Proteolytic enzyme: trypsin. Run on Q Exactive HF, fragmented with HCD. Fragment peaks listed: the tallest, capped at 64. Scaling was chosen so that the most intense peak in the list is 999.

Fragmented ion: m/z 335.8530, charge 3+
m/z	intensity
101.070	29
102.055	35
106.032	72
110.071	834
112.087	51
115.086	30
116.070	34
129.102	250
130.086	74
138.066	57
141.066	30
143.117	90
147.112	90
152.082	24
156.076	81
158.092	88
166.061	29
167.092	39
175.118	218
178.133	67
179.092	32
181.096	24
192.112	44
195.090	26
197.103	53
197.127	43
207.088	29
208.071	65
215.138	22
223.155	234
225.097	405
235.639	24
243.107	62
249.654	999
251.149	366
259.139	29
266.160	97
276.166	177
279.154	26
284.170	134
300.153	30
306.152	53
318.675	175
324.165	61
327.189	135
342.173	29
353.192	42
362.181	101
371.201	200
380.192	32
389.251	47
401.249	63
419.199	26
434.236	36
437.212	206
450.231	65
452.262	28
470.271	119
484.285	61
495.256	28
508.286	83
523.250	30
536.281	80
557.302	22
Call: HLEGVVSHK - 0.99
Precursor mass error: -3.1 ppm; Share of listed intensity explained: 56%; Bond coverage: 7 of 8; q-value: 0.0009; Measured neutral mass: 1004.537 Da
Fragment matches:
ion	m/z
immonium E	102.055
immonium H	110.071
y1-H2O	129.102
y1-NH3	130.086
y1	147.112
int SH-CO	197.103
int SH-H2O	207.088
a2	223.155
int SH	225.097
y4²⁺	235.639
b2	251.149
y2-H2O	266.160
y5-H2O²⁺	276.166
y2	284.170
int LEG	300.153
int VSH-H2O	306.152
int VSH	324.165
y3-H2O	353.192
b3-H2O	362.181
y3	371.201
b3	380.192
b4-H2O	419.199
b4	437.212
y4-H2O	452.262
y4	470.271
a5	508.286
b5	536.281